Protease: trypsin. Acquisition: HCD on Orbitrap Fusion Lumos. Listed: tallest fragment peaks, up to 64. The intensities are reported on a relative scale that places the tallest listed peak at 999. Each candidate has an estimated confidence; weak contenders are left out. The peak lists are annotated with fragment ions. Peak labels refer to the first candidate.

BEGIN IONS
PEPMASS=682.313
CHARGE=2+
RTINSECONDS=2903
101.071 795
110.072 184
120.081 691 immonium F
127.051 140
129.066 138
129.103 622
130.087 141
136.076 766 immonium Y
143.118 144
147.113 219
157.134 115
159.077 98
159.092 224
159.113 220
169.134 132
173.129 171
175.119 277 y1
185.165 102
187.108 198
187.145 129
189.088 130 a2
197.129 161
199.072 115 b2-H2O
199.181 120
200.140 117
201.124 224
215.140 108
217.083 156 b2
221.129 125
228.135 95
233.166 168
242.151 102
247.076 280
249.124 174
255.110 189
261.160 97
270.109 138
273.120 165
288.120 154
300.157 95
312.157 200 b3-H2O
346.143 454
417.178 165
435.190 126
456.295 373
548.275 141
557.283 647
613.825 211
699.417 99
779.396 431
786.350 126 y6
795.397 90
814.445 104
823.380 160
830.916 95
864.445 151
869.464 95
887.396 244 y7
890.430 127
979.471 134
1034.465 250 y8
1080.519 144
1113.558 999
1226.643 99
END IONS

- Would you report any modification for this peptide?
  Nope.

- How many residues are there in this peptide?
  The peptide is 11 residues long.

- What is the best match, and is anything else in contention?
  DTIFTTEYSMR
Match confidence: secure
Looks chimeric with: GSQIADTFLPSDDKDAPLR, charge 3, m/z 682.68; its peaks: b3 273.120, y4 456.295, y6 699.417, y7 814.445, y10 1113.558, y11 1226.643